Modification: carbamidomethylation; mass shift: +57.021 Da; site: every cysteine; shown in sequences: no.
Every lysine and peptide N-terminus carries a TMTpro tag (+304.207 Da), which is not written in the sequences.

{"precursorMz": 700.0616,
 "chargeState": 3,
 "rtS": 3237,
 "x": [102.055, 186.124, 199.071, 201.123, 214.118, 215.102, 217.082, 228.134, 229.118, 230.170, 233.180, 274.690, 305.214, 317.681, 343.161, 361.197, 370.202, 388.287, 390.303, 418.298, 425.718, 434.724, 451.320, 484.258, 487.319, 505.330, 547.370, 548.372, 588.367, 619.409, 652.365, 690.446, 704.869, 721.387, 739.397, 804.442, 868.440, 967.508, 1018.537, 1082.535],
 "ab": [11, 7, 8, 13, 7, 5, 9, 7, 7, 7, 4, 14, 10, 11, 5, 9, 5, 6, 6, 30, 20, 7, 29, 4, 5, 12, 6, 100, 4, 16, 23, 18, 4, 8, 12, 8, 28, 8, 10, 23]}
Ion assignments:
451.320	y1 +K
548.372	y2 +P
274.690	y2 2+
619.409	y3 +A
690.446	y4 +A
418.298	b1 +I
505.330	b2 +S
652.365	b3 +M(+15.99)
739.397	b4 +S
868.440	b5 +E
967.508	b6 +V
1082.535	b7 +D
487.319	b2-H2O
588.367	b3-CH4SO
721.387	b4-H2O
804.442	b5-CH4SO
1018.537	b7-CH4SO
390.303	a1
186.124	int NV-CO
199.071	int SE-H2O
201.123	int EV-CO
214.118	int NV
215.102	int VD
217.082	int SE
228.134	int LN
229.118	int EV
343.161	int DLN
102.055	Imm-E
305.214	whole tag
Candidate sequences:
1. ISM(+15.99)SEVDLNVAAPK (confidence 0.99)
Modifications: oxidation on M3; Formula: C79[13C]14H158N18[15N]4O29S; Monoisotopic mass: 2097.1637 Da; Species: Homo sapiens; Residues the ladder does not order: L8-V10

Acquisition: The sample originates from Homo sapiens. PC3 cells treated with gemfibrozil or DMSO, heat-challenged at several temperatures, soluble proteins digested, TMT16 labelled and pooled per temperature, fractionated offline, analysed on a Q Exactive. Conditions of this sample: strain: PC3; fraction: 12. Peptides were generated by digestion with trypsin. How were the spectra acquired? On Q Exactive, using HCD.